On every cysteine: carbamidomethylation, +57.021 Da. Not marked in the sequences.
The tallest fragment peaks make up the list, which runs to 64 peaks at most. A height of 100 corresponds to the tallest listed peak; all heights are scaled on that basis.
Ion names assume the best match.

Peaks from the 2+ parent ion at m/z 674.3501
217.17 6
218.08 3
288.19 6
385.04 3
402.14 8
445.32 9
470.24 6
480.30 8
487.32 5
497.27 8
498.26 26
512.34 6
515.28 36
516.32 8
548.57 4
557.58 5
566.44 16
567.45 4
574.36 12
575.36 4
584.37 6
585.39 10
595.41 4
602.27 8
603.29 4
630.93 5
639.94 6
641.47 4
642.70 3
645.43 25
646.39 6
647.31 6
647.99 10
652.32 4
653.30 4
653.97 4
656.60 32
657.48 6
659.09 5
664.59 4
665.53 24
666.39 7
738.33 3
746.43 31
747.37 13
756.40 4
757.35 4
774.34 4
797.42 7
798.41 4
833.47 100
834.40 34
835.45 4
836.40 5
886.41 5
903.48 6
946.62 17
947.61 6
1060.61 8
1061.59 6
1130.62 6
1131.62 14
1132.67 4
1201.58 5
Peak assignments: 217.17 = b2 | 288.19 = b3 | 402.14 = b4 | 445.32 = y4 | 487.32 = a5 | 497.27 = b5-H2O | 498.26 = b5-NH3 | 515.28 = b5 | 516.32 = b5 isotope | 566.44 = y11++ | 574.36 = y5 | 575.36 = y5 isotope | 584.37 = b6-H2O | 585.39 = b6-NH3 | 602.27 = b6 | 630.93 = y12++ | 645.43 = y6 | 646.39 = y6 isotope | 665.53 = prec-H2O++ | 746.43 = y7 | 747.37 = y7 isotope | 756.40 = b8-H2O | 757.35 = b8-NH3 | 774.34 = b8 | 833.47 = y8 | 834.40 = y8 isotope | 886.41 = b9-NH3 | 903.48 = b9 | 946.62 = y9 | 947.61 = y9 isotope | 1060.61 = y10 | 1061.59 = y10 isotope | 1130.62 = b11 | 1131.62 = y11 | 1132.67 = y11 isotope | 1201.58 = b12
Potential peptides: {"SEANLSTAENLAK": "99%"}
Calculated mass: 1346.6678 Da; Precursor error: +13.3 ppm; Share of listed intensity explained: 75%; Backbone bonds with an ion: 11 of 12; Neutral mass: 1346.686 Da; Stretches of unproven order: N10-L11

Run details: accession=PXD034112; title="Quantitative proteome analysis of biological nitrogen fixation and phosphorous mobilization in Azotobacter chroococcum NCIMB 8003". The sample: organism: Azotobacter chroococcum; strain: NCIMB 8003; material: cells. The proteins were cleaved with trypsin. Instrument: Orbitrap Fusion; fragmentation: CID. Low-resolution MS/MS; allow 0.5 m/z on fragment masses.